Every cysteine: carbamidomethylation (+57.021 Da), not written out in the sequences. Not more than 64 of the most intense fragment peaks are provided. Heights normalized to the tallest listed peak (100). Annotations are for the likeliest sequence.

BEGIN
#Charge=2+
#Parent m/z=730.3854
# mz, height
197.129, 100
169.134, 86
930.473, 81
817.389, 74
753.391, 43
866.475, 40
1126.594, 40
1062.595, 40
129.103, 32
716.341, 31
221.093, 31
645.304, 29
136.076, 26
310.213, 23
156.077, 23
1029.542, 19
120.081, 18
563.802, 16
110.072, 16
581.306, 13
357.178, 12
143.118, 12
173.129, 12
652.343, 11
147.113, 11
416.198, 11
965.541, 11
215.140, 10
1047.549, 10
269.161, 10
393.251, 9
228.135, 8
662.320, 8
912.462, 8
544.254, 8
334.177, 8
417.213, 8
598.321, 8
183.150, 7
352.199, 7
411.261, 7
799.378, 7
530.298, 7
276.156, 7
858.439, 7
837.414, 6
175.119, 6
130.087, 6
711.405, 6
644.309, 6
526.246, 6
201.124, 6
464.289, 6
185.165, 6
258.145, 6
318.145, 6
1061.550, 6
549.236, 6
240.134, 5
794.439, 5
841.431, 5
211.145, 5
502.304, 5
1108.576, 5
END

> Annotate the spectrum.
imm. H = 110.072 | imm. Y = 136.076 | y1 = 156.077 | int. PV-CO = 169.134 | int. IP-CO = 183.150 | int. PV = 197.129 | int. IP = 211.145 | int. IT = 215.140 | b2 = 221.093 | y2 = 269.161 | int. IPV = 310.213 | b3 = 334.177 | y3-CH4SO = 352.199 | int. PVIT = 411.261 | y3 = 416.198 | a5 = 502.304 | y4-H2O = 526.246 | b5 = 530.298 | y4 = 544.254 | y10++ = 563.802 | y5-CH4SO = 581.306 | y5 = 645.304 | y6-CH4SO = 652.343 | y6 = 716.341 | y7-CH4SO = 753.391 | y7-H2O = 799.378 | y7 = 817.389 | y8-CH4SO = 866.475 | y8-H2O = 912.462 | y8 = 930.473 | y9-CH4SO = 965.541 | y9 = 1029.542 | y10-CH4SO = 1062.595 | y10-H2O = 1108.576 | y10 = 1126.594

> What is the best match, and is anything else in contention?
1. YGIPVITATQM(+15.99)LH 99%

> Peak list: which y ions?
y1, y2, y3, y4, y5, y6, y7, y8, y9 and y10.

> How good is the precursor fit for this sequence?
m/z (calc) = 730.3843; error = +1.5 ppm.